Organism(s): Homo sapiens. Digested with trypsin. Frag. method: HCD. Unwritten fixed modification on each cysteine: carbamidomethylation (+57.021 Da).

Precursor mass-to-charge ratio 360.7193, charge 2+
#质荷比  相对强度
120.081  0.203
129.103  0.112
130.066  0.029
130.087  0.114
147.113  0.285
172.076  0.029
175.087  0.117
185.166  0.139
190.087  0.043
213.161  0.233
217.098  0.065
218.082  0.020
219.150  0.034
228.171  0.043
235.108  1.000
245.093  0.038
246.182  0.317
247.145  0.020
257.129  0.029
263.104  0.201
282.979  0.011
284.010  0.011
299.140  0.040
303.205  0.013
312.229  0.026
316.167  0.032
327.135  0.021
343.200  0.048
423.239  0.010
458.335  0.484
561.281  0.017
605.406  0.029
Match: DFVLVK
Estimated confidence: fairly high
Alternatives: none
Share of listed intensity explained: 86%
Backbone bonds with an ion: 4 of 5
Protein's organism: Homo sapiens
Measured neutral mass: 719.424 Da
Peaks accounted for:
120.08	imm F
129.10	y1-H2O
130.09	y1-NH3
147.11	y1
185.17	int(VL-CO)
213.16	int(VL)
219.15	int(FV-CO)
228.17	y2-H2O
235.11	a2
245.09	b2-H2O
246.18	y2
247.15	int(FV)
263.10	b2
303.21	y5^2
312.23	int(VLV)
458.34	y4
605.41	y5